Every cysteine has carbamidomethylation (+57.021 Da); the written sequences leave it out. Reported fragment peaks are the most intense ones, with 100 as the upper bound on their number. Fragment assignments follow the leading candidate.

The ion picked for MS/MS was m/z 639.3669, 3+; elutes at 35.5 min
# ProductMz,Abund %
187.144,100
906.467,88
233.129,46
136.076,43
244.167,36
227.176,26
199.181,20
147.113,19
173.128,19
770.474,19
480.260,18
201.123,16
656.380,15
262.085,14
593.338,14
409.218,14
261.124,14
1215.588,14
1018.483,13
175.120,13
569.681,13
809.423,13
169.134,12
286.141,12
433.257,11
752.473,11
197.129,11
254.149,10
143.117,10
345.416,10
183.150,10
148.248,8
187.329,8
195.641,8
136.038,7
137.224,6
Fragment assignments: y1 +R (175.120); y3 +AY (409.218); y4 +A (480.260); y5 +I (593.338); y7 +SE (809.423); y8 +P (906.467); b2 +II (227.176); a2 (199.181); imm. Y (136.076)
Candidates, best first: {"IILTNTLIQPSEIAAYR": "90%"}
Bond coverage: 7 of 16; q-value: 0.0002

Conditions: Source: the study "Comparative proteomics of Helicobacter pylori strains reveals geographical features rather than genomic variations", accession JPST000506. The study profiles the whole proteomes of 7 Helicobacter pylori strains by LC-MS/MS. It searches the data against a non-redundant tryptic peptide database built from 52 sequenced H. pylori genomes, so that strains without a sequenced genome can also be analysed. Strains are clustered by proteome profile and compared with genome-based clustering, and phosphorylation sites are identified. Recorded for this sample: organism: Helicobacter pylori. The proteins underwent trypsin digestion.